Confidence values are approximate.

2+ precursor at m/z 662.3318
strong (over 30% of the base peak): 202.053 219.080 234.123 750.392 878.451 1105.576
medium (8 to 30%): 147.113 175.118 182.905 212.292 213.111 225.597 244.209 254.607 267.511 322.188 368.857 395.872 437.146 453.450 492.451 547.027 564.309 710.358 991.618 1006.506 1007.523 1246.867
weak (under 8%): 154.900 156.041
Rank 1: AM(ox)VQQWLEFR
Confidence: 0.99
Molecular formula: C60H90N16O16S
Precursor error: +3.7 ppm
Matched intensity: 54%
Backbone bonds with an ion: 7 of 9
Protein match: Eukaryotic translation elongation factor 1 epsilon-1 (Eef1e1, Q9D1M4)
Protein positions: 69-78
Taxon: Mus musculus
Order taken from the database: A1-M2, L7-E8
Fragment ions: {"175.118": "y1", "219.080": "b2", "322.188": "y2", "564.309": "y4", "750.392": "y5", "878.451": "y6", "1006.506": "y7", "1105.576": "y8"}

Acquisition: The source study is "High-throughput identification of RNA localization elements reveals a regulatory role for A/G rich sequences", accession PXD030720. The sample was obtained from Mus musculus. Sample details: material: RNA pull-down eluate from differentiated neuronal cell lysate; extract: desthiobiotinylated RNA affinity purification. The digestion used trypsin. Spectrometer: Q Exactive HF. Multiply charged fragments may be listed at their singly charged m/z, since the data were charge-deconvoluted.